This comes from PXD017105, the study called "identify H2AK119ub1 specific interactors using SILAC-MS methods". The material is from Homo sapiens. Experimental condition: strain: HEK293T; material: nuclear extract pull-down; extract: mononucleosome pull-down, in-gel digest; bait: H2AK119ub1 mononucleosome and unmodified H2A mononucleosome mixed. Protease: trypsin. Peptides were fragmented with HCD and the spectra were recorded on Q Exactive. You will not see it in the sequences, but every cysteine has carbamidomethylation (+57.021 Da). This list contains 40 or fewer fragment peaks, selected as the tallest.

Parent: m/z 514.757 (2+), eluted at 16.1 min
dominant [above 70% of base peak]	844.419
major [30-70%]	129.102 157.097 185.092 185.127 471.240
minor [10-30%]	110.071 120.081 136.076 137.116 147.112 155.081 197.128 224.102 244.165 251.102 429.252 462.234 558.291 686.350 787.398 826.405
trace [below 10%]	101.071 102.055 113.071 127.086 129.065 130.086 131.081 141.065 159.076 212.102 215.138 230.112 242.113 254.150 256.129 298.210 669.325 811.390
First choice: SPGTQEMLR[+10.0083], 99%
Bonds covered: 8 of 8; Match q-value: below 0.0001; Source protein: DNA-directed RNA polymerase I subunit RPA1 (POLR1A, O95602); Species: Homo sapiens; Precursor neutral mass: 1027.499 Da
Identified fragments: y7 844.419, a2 157.097, y1 185.127, y8++ 471.240, b2 185.092, y6 787.398, y5 686.350, y4 558.291, int PG 155.081, y8-H2O++ 462.234, y3 429.252, y7-H2O 826.405, b3-H2O 224.102, immonium Q 101.071, y5-NH3 669.325, int GT-CO 131.081, immonium E 102.055, int GT-H2O 141.065, int TQ-H2O 212.102, y2 298.210, b3 242.113, int PGT 256.129, int GT 159.076, int TQ 230.112, int PG-CO 127.086